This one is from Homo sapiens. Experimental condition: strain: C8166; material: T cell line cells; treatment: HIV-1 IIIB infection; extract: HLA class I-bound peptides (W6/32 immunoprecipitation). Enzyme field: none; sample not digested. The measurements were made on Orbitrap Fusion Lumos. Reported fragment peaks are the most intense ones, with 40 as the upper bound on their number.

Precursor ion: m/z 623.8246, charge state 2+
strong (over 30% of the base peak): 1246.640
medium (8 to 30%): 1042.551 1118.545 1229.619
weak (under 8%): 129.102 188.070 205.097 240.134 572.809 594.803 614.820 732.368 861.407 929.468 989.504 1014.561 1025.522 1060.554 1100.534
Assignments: 205.097 [y1 +W] | 732.368 [y5] | 861.407 [y6 +E] | 989.504 [y7 +K] | 1118.545 [y8 +E] | 929.468 [b7] | 1042.551 [b8 +L] | 1100.534 [y8-H2O] | 240.134 [b2-H2O] | 1025.522 [b8-NH3] | 1014.561 [a8] | 614.820 [precursor-H2O^2+] | 1246.640 [precursor]
Proposed peptides:
1. KEKEREELW | secure
PTMs: none | Precursor error: -0.6 ppm | Backbone bonds with an ion: 6 of 8 | Source protein: Serine/threonine-protein phosphatase 2A 56 kDa regulatory subunit epsilon isoform (PPP2R5E, Q16537) | Position in protein: 439-447 | Measured neutral mass: 1245.635 Da | Order not fixed by the main ion series: R5-E7